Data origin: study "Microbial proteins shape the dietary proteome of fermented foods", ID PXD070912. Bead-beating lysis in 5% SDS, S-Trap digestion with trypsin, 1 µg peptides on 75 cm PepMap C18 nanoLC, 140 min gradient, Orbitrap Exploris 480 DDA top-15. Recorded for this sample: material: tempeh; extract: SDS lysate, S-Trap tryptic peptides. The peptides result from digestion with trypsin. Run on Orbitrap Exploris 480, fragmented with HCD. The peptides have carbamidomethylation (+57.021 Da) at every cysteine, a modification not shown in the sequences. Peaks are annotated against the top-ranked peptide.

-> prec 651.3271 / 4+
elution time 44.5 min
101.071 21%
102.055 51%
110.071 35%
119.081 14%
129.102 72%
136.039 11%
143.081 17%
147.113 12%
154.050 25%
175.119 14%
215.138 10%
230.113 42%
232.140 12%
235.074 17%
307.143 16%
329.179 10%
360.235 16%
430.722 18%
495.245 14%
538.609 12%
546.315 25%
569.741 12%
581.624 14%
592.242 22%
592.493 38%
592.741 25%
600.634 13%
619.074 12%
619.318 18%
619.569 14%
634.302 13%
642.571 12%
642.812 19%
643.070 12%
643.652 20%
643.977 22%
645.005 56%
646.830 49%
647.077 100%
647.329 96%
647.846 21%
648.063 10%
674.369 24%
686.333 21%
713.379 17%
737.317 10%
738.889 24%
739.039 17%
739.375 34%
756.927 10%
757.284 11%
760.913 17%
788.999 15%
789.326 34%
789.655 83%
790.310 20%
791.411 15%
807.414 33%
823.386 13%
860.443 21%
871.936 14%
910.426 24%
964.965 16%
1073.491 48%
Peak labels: 175.119 -> y1 | 232.140 -> y2 | 360.235 -> y3 | 546.315 -> y4 | 674.369 -> y5 | 860.443 -> y7 | 430.722 -> y7^2 | 495.245 -> y8^2 | 738.889 -> b12^2 | 807.414 -> b13^2 | 538.609 -> b13^3 | 871.936 -> b14^2 | 581.624 -> b14^3 | 600.634 -> b15^3 | 964.965 -> b16^2 | 643.652 -> b16^3 | 686.333 -> b17^3 | 329.179 -> y5-NH3^2 | 102.055 -> a1 | 215.138 -> a2 | 646.830 -> precursor-H2O^4 | 647.077 -> precursor-NH3^4 | 101.071 -> Q immonium | 110.071 -> H immonium | 647.329 -> precursor-NH3^4 M+1
Candidates, best first:
#1 ELQPRPFPRPEEHEGEQWKGR, 90%
PTMs: none
Calculated mass: 2601.2837 Da
Observed mass: 2601.279 Da
Residues whose order the peaks leave open: E1-E12